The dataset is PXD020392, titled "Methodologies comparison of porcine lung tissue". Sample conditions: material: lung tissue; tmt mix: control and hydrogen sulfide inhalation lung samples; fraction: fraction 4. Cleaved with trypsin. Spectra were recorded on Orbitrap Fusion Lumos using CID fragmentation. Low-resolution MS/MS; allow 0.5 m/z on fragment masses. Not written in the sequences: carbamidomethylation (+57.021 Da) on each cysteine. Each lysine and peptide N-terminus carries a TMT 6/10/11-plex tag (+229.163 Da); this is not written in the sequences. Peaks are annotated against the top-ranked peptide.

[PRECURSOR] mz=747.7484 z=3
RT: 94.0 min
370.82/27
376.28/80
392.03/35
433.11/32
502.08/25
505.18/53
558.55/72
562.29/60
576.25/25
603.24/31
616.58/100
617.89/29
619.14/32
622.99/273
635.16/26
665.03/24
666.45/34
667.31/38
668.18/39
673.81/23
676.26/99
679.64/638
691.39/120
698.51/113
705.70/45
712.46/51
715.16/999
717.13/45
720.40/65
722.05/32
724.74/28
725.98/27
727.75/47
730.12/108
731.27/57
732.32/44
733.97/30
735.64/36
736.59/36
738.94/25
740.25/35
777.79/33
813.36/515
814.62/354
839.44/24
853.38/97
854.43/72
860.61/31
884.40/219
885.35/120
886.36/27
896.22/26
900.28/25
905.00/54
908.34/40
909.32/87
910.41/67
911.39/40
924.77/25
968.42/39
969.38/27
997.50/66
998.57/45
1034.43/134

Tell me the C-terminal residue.
Residue: arginine (R).

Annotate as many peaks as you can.
m/z 502.08: y4
m/z 603.24: y5 +T
m/z 813.36: y7 +PI
m/z 884.40: y8 +A
m/z 997.50: y9 +L
m/z 740.25: b5
m/z 853.38: b6 +I
m/z 968.42: b7 +D
m/z 622.99: b9++ +FE
m/z 679.64: b10++ +L
m/z 715.16: b11++ +A
m/z 1034.43: b17++
m/z 885.35: y8 isotope
m/z 969.38: b7 isotope
m/z 998.57: y9 isotope

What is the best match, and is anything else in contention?
ENPAVIDFELAPITDLVR
Certainty: confident
Not ruled out: none in contention

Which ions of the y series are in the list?
y4, y5, y7, y8 and y9.

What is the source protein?
Complement component C6 (A0A8D1SWI7), residues 479 to 496 (shared; other genes: 52).